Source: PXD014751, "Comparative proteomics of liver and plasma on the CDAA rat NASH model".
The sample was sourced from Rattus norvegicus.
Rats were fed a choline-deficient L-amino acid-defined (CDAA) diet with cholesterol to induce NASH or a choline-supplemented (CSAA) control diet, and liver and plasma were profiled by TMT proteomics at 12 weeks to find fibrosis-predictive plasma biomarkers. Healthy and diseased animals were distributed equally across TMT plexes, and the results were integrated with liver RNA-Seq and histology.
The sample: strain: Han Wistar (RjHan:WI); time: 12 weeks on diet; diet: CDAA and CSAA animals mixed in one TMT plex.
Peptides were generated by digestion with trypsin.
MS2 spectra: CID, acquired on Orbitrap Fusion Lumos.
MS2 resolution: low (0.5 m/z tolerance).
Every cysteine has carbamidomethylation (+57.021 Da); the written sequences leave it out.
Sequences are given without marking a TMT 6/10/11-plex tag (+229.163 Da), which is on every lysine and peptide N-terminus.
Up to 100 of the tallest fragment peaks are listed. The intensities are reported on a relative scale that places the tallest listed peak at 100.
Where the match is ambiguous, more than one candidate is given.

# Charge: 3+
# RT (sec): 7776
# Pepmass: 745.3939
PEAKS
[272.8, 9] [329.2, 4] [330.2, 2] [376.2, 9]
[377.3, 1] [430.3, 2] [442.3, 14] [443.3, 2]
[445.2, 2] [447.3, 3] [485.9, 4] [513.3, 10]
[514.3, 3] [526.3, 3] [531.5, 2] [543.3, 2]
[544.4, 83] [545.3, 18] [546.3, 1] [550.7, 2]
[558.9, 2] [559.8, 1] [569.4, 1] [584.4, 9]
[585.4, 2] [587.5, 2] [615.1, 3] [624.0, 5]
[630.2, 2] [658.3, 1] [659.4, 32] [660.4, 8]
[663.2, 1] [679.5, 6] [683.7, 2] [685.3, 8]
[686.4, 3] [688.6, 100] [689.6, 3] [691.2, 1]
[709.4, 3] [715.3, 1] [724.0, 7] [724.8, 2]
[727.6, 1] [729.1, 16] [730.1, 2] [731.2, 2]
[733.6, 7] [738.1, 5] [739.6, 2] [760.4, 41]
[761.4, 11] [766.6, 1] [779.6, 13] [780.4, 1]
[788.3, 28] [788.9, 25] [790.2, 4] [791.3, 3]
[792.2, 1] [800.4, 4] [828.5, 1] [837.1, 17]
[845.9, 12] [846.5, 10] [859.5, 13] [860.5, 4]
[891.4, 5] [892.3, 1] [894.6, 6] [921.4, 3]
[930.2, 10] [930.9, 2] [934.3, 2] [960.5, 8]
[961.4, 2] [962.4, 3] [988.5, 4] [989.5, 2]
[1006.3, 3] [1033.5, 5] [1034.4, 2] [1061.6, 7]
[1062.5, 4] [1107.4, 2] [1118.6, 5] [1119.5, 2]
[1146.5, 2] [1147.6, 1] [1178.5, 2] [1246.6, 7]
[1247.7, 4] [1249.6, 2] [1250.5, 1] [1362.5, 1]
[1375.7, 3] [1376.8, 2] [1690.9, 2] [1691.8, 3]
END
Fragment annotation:
  376.2 y1
  447.3 y2
  544.4 y3
  272.8 y3++
  659.4 y4
  760.4 y5
  859.5 y6
  988.5 y7
  329.2 b1
  442.3 b2
  513.3 b3
  584.4 b4
  685.3 b5
  800.4 b6
  960.5 b7
  1061.6 b8
  531.5 b8++
  1118.6 b9
  1246.6 b10
  624.0 b10++
  1375.7 b11
  688.6 b11++
  738.1 b12++
  788.3 b13++
  1690.9 b14
  845.9 b14++
  894.6 b15++
  930.2 b16++
  526.3 y3-H2O
  679.5 b11-H2O++
  729.1 b12-H2O++
  779.6 b13-H2O++
  837.1 b14-H2O++
  377.3 y1 iso1
  443.3 b2 iso1
  514.3 b3 iso1
  545.3 y3 iso1
  585.4 b4 iso1
  660.4 y4 iso1
  686.4 b5 iso1
  761.4 y5 iso1
  860.5 y6 iso1
  961.4 b7 iso1
  989.5 y7 iso1
  1062.5 b8 iso1
  1119.5 b9 iso1
  1247.7 b10 iso1
  1376.8 b11 iso1
Leading candidate: VIAATDCTGQEVTDPAK, probability 0.99
Formula: C89[13C]8H162N22[15N]2O33S; Monoisotopic mass: 2233.1666 Da; Order taken from the database: none